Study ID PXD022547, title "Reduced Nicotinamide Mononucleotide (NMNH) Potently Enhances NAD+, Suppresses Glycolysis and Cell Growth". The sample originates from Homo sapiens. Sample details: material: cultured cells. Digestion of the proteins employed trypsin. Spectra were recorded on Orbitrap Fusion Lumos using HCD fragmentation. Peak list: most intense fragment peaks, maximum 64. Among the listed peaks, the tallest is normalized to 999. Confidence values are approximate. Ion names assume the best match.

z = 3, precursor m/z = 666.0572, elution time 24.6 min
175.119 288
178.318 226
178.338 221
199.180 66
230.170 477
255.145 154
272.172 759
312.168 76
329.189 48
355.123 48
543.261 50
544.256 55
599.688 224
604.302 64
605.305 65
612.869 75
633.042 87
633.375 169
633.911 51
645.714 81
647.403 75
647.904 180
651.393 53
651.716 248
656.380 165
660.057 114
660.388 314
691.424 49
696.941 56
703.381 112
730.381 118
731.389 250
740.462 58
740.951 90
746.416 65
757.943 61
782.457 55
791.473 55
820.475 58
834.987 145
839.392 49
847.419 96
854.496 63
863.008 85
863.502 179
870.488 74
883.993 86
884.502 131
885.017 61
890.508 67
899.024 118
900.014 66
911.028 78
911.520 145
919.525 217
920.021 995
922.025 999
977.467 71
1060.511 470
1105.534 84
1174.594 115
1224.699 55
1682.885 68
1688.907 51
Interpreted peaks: [(175.119, "y1+"), (272.172, "y2+"), (329.189, "y3+"), (604.302, "y6+"), (703.381, "y7+"), (647.403, "b7++"), (696.941, "b8++"), (740.462, "b9++"), (863.008, "b12++"), (911.520, "b13++"), (255.145, "y2-NH3+"), (312.168, "y3-NH3+"), (919.525, "b6-NH3+"), (782.457, "b10-NH3++"), (854.496, "b12-NH3++"), (660.057, "parent-H2O+++"), (660.388, "parent-NH3+++"), (230.170, "tag ion")]
Top hit: VTQK[TMT6plex]SYK[TMT6plex]VSTSGPR
P(correct): 55%